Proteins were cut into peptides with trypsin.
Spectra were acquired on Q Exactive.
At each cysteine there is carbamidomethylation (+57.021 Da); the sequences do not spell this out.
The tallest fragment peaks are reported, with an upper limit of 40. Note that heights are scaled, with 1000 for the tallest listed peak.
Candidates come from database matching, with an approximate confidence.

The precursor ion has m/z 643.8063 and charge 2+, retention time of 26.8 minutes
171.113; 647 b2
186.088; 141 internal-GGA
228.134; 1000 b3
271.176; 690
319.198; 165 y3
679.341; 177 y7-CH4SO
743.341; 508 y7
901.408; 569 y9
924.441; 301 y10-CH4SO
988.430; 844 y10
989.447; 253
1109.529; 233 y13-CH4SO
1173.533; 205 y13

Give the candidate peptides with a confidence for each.
* LGGASGTGM[+15.9949]GYTAK | 0.99